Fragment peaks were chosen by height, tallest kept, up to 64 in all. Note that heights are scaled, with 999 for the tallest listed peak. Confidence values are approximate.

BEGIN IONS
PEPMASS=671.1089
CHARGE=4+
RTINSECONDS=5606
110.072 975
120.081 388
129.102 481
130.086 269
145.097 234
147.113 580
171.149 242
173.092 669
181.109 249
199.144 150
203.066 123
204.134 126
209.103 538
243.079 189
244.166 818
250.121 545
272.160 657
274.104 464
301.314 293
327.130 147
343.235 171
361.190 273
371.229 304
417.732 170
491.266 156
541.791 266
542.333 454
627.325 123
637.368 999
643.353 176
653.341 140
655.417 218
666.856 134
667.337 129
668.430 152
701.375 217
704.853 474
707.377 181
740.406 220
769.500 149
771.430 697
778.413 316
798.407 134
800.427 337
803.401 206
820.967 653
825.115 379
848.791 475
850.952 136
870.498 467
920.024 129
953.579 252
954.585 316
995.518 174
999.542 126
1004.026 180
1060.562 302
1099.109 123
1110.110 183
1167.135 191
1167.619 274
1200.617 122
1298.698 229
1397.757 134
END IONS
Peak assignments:
- y1, 147.113
- y2, 250.121
- y11++, 637.368
- y14++, 800.427
- y15++, 850.952
- y21+++, 825.115
- y22+++, 848.791
- b2, 209.103
- b6++, 361.190
- b7++, 417.732
- b8++, 491.266
- b9++, 541.791
- b12++, 704.853
- b17++, 1004.026
- b18++, 1060.562
- b18+++, 707.377
- b19++, 1110.110
- b19+++, 740.406
- b20++, 1167.135
- b20+++, 778.413
- y1-H2O, 129.102
- y1-NH3, 130.086
- b17-NH3++, 995.518
- a2, 181.109
- prec-NH3++++, 666.856
- int PND, 327.130
- immonium H, 110.072
- immonium F, 120.081
Candidate sequences:
1) HALQRDIFTPNDERLLSIVNVCK - 99%
Mods: none
Formula: C117H193N35O35S
Theoretical neutral mass: 2680.4119 Da
Protein: Exocyst complex component 1 (Exoc1, Q8R3S6)
Position in protein: 6-28
Residues whose order the peaks leave open: L3-D6, P10-D12, E13-S17

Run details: Organism(s): Mus musculus. Conditions of this sample: strain: C57BL/10J; extract: SDS lysate, MED FASP LysC and trypsin digest. Cleavage enzyme: trypsin. Spectra were acquired by HCD fragmentation; the instrument was Q Exactive HF.